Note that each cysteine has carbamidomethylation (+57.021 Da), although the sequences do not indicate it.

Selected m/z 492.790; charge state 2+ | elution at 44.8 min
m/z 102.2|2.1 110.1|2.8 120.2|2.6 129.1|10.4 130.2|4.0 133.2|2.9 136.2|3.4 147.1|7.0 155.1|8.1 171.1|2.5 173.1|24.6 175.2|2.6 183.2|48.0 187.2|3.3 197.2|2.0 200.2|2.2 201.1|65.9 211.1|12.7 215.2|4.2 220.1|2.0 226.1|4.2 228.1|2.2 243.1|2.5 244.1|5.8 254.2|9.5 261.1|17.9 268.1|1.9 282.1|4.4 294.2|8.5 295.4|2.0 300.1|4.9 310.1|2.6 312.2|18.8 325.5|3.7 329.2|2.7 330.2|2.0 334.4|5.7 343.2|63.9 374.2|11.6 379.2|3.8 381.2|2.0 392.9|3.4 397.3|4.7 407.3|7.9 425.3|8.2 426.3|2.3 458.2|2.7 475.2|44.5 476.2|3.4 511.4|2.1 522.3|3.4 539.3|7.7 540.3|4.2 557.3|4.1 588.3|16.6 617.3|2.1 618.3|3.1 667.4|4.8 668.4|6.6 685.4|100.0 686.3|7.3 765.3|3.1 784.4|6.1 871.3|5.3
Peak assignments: 685.4 -> y6; 201.1 -> b2; 343.2 -> y6²⁺; 183.2 -> b2-H2O; 475.2 -> y4; 173.1 -> a2; 261.1 -> y2; 588.3 -> y5; 374.2 -> y3; 129.1 -> y1-H2O; 686.3 -> y6 13C; 147.1 -> y1; 668.4 -> y6-NH3; 784.4 -> y7; 244.1 -> y2-NH3; 300.1 -> b3; 667.4 -> y6-H2O; 397.3 -> b4; 282.1 -> b3-H2O; 379.2 -> b4-H2O; 476.2 -> y4 13C; 458.2 -> y4-NH3; 243.1 -> y2-H2O
Candidate: EAVPITLNK
Est. probability: 99%
Modifications: none | Molecular formula: C44H77N11O14 | Bonds covered: 7 of 8 | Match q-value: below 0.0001 | Neutral mass: 983.565 Da | Residues whose order the peaks leave open: E1-A2

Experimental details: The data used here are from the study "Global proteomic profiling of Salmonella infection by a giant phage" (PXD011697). The sample was prepared from Salmonella phage SPN3US. Digestion was done with trypsin. The instrument used was Orbitrap Fusion Lumos. Fragments were measured at unit resolution, so match them within 0.5 m/z.